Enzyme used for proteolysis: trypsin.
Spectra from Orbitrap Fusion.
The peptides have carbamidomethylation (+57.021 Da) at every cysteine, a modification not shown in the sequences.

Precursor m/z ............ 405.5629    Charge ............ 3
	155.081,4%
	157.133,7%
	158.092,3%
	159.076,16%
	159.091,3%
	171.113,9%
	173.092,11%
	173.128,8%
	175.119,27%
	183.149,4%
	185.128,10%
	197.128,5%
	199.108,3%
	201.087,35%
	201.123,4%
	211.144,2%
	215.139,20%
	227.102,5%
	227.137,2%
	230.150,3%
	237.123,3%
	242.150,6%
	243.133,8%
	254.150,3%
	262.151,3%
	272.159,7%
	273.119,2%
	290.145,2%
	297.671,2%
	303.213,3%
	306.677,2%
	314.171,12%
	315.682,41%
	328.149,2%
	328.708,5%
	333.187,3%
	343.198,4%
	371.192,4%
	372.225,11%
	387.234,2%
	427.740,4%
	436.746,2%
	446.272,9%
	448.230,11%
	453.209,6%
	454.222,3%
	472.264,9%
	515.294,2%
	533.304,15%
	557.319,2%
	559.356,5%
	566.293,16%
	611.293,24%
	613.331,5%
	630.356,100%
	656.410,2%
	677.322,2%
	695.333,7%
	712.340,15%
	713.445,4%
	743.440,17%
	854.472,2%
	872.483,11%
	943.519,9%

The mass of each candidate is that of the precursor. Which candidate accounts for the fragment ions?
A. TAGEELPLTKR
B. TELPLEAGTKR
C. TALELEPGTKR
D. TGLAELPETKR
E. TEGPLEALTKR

D, i.e. TGLAELPETKR.

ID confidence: 99%
What each peak is: 175.12 [y1], 303.21 [y2], 533.30 [y4], 630.36 [y5], 315.68 [y5++], 743.44 [y6], 372.23 [y6++], 872.48 [y7], 436.75 [y7++], 943.52 [y8], 472.26 [y8++], 557.32 [y10++], 159.08 [b2], 272.16 [b3], 343.20 [b4], 158.09 [y1-NH3], 387.23 [y3-NH3], 515.29 [y4-H2O], 613.33 [y5-NH3], 306.68 [y5-H2O++], 854.47 [y7-H2O], 427.74 [y7-H2O++], 254.15 [b3-H2O], 157.13 [internal-LA-CO], 171.11 [internal-GL], 173.09 [internal-AE-CO], 183.15 [internal-LP-CO], 185.13 [internal-LA], 199.11 [internal-PE-CO], 201.09 [internal-AE], 211.14 [internal-LP], 215.14 [internal-EL-CO], 227.10 [internal-PE], 230.15 [internal-TK], 242.15 [internal-GLA], 243.13 [internal-EL], 314.17 [internal-LAE], 328.15 [internal-PET], 371.19 [internal-GLAE]